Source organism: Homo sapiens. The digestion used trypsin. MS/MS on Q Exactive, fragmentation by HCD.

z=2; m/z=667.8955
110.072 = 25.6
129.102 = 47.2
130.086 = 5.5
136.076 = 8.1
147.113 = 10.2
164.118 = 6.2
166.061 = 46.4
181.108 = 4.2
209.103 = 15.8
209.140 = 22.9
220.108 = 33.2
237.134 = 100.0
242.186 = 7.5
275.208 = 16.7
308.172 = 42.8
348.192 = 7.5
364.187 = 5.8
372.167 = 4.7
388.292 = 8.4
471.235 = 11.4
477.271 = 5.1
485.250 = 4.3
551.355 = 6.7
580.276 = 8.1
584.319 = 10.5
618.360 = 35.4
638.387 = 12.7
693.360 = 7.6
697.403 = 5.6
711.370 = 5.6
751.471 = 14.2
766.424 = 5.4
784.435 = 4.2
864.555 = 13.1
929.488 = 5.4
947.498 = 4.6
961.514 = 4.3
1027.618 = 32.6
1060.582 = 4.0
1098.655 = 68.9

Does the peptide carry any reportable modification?
No modifications to list.

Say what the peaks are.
{"y1": 147.113, "y2": 275.208, "y3": 388.292, "y4": 551.355, "y5": 638.387, "y6": 751.471, "y7": 864.555, "y8": 1027.618, "y9": 1098.655, "y10++": 618.360, "b2": 237.134, "b3": 308.172, "b4": 471.235, "b5": 584.319, "b6": 697.403, "b7": 784.435, "b8": 947.498, "b9": 1060.582, "y1-H2O": 129.102, "y1-NH3": 130.086, "b7-H2O": 766.424, "b8-H2O": 929.488, "a2": 209.140, "internal HA-CO": 181.108, "internal HA": 209.103, "internal LK": 242.186, "internal AYI": 348.192, "internal ISY": 364.187, "internal HAY": 372.167, "internal YIIS": 477.271, "internal HAYI": 485.250, "imm H": 110.072, "imm Y": 136.076}

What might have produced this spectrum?
- VHAYIISYLKK: 0.99

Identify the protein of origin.
EH domain-containing protein 2 (EHD2, Q9NZN4), residues 306 to 316; the same sequence is also encoded elsewhere (other genes: 1).

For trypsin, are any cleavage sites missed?
1 in total, after K10.

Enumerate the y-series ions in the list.
y1, y2, y3, y4, y5, y6, y7, y8, y9 and y10.